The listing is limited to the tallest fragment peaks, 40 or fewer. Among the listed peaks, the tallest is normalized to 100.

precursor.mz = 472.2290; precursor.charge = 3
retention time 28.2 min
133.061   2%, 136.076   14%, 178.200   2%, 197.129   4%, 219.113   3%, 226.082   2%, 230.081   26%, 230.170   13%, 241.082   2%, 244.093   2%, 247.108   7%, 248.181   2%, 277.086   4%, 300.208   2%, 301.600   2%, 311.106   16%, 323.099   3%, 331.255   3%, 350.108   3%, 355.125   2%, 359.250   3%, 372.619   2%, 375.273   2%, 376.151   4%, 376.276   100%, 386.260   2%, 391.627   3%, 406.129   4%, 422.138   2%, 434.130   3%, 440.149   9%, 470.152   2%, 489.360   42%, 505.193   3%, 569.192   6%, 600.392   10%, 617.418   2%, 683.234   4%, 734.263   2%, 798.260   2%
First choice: YM[+15.9949]EENDQLK[+229.1629], 99%
Modified residues: oxidation on M2 and a TMT 6/10/11-plex tag on K9
Error: +0.2 ppm
Share of listed intensity explained: 78%
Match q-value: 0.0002
Source protein: B-cell receptor-associated protein 31 (Bcap31, Q61335)
Protein positions: 150-158
Precursor neutral mass: 1413.665 Da
Order taken from the database: Y1-M2
Peak annotations:
136.076,Imm-Y
226.082,internal EN-18
230.170,whole tag
244.093,internal EN
247.108,b_2-64
277.086,internal M[+15.9949]E
311.106,b_2
359.250,y_1-17
376.151,b_3-64
376.276,y_1
406.129,internal M[+15.9949]EE
422.138,b_3-18
440.149,b_3
489.360,y_2
505.193,b_4-64
569.192,b_4
600.392,y_3-17
617.418,y_3
683.234,b_5
734.263,b_6-64
798.260,b_6

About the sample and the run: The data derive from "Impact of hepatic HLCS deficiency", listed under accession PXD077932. Species of origin: Mus musculus. The enzyme used for digestion was trypsin. The spectra come from Orbitrap Fusion Lumos, and fragmentation was by HCD.